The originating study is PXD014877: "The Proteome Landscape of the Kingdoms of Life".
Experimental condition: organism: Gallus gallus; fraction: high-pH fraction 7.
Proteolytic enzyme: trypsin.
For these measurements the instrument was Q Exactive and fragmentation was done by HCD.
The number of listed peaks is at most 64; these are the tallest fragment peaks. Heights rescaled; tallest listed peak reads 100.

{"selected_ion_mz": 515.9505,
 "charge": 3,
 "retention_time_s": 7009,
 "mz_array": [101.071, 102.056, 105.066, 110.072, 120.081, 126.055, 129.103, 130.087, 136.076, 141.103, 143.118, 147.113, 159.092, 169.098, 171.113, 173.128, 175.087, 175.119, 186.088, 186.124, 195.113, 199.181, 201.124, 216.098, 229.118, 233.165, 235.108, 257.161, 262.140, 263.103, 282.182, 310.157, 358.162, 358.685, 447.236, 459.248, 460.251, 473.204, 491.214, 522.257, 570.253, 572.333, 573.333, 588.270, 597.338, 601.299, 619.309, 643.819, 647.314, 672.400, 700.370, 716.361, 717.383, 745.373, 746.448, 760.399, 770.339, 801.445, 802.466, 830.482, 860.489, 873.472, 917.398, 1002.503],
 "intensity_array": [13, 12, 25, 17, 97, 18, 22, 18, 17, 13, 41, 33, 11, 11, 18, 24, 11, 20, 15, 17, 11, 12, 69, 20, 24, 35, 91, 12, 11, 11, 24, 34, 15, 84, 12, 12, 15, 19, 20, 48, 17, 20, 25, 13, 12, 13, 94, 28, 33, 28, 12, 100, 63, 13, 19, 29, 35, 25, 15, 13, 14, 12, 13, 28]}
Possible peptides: {"(cam)-LKVFDGIPPPYDK": "50%", "LK(cam)VFDGIPPPYDK": "40%"}
The fragments leave the site open.
Fragment ions for the leading candidate: immonium F 120.081 | y1-H2O 129.103 | y1-NH3 130.087 | immonium Y 136.076 | b2-H2O++ 141.103 | a1 143.118 | y1 147.113 | b1 171.113 | internal PP 195.113 | internal FD-CO 235.108 | y2 262.140 | internal FD 263.103 | b2-NH3 282.182 | y5++ 310.157 | y6++ 358.685 | y12+++ 459.248 | internal PPYD 473.204 | y4 522.257 | internal PPPYD 570.253 | y5-H2O 601.299 | y5 619.309 | b12++ 700.370 | y6 716.361 | b7 830.482